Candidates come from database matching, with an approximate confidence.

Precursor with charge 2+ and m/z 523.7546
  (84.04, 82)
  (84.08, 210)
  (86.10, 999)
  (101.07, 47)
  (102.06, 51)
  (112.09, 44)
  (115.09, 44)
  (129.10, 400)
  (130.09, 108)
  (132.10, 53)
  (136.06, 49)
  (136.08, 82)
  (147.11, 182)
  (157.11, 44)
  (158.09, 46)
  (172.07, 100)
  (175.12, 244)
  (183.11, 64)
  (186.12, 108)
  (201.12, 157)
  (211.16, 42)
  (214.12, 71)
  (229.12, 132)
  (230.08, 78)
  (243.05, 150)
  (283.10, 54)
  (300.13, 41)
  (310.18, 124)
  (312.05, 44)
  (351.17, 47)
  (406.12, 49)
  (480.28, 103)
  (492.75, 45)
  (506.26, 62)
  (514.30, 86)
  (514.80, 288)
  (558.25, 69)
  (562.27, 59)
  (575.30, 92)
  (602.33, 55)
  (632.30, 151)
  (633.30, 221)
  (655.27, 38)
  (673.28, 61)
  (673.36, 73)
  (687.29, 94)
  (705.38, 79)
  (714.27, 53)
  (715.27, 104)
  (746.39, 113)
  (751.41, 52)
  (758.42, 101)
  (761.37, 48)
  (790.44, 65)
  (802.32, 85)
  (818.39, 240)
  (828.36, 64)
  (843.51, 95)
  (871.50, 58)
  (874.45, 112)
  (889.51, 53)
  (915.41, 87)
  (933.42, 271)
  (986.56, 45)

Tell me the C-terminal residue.
R (arginine).

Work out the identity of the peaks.
86.10 immonium L/I | 112.09 immonium R-17 | 136.08 immonium Y | 157.11 y1-18 | 158.09 y1-17 | 175.12 y1 | 201.12 a2 | 229.12 b2 | 818.39 y7 | 915.41 y8-18 | 933.42 y8

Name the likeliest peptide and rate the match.
LN(deam)ANHTYGR
Chance of being right: 99%
Not ruled out: none